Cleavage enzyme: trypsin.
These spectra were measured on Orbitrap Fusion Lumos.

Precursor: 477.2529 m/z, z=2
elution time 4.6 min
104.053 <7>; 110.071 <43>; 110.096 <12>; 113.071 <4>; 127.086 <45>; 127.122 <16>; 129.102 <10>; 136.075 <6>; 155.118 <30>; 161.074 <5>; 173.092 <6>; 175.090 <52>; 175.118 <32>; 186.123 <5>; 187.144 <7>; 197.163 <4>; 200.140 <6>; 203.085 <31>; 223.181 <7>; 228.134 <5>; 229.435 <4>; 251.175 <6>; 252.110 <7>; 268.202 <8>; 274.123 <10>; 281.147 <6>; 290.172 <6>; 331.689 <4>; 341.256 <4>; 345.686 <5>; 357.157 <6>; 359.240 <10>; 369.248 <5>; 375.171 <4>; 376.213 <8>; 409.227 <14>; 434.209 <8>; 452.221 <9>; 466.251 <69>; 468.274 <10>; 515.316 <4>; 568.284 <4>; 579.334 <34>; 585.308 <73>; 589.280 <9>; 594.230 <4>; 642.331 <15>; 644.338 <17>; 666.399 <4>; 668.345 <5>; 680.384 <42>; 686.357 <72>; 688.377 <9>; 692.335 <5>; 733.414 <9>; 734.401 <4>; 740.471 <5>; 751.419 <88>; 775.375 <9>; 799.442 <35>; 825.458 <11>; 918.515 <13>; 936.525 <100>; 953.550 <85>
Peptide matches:
#1 AMATLGPHR: confident
Mods: none | Formula: C40H68N14O11S | Monoisotopic mass: 952.4913 Da | Precursor error: -0.0 ppm | Measured neutral mass: 952.491 Da | Residues whose order the peaks leave open: A1-M2
Peak identities: {"104.05": "imm(M)", "110.07": "imm(H)", "173.09": "int. AT", "175.09": "a2", "175.12": "y1", "203.09": "b2", "274.12": "b3", "290.17": "y5(2+)", "331.69": "y6-H2O(2+)", "357.16": "b4-H2O", "375.17": "b4", "376.21": "y7(2+)", "409.23": "y3", "466.25": "y4", "579.33": "y5", "642.33": "b7", "680.38": "y6", "733.41": "y7-H2O", "734.40": "y7-NH3", "751.42": "y7"}